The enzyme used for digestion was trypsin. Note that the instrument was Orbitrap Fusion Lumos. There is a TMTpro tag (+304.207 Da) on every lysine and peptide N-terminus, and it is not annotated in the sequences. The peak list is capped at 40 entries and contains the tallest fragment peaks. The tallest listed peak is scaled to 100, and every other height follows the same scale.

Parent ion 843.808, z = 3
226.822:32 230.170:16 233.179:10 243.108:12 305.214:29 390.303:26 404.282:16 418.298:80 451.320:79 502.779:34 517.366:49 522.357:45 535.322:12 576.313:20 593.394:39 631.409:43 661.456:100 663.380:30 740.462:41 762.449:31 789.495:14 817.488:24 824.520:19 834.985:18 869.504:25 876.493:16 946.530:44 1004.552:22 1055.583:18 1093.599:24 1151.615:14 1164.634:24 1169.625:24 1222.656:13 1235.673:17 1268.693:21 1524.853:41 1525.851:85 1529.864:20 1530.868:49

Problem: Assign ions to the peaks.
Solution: 451.320 (y1 +K) | 661.456 (y3 +PL) | 824.520 (y4 +Y) | 404.282 (b1 +V) | 535.322 (b2 +M) | 663.380 (b3 +Q) | 762.449 (b4 +V) | 876.493 (b5 +N) | 1004.552 (b6 +Q) | 1151.615 (b7 +F) | 1222.656 (b8 +A) | 305.214 (intact tag)

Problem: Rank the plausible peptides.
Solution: VMQVNQFAQLNQYPLK
Chance of being right: 0.99